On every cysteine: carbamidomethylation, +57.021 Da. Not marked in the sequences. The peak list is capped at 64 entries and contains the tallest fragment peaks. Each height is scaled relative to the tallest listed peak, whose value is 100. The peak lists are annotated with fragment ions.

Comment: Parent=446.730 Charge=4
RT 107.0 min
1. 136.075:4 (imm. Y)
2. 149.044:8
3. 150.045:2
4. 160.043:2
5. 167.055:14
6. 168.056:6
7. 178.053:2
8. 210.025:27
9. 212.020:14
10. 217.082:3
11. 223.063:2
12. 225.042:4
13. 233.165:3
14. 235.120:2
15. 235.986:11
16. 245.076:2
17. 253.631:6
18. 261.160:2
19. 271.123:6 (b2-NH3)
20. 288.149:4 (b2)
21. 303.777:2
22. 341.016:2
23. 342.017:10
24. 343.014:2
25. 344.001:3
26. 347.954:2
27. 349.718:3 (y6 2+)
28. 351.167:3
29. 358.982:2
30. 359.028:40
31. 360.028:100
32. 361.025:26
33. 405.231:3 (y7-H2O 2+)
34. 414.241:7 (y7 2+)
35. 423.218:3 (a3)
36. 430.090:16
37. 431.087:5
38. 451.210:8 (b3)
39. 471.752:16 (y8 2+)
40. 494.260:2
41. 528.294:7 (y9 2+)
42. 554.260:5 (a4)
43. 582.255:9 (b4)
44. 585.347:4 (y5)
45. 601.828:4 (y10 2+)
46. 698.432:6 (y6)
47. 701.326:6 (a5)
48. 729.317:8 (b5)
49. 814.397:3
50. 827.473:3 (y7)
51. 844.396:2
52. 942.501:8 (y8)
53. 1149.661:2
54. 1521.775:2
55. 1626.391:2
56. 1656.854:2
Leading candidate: MRYMFIDELQRGPK (prob. 99%)
Molecular formula: C79H126N22O21S2
Matched intensity: 25%
Bond coverage: 8 of 13
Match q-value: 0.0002
Observed mass: 1782.891 Da

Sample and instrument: The study's record names Leishmania tarentolae and Trypanosoma cruzi cruzi. Proteolysis: trypsin. MS used: Q Exactive.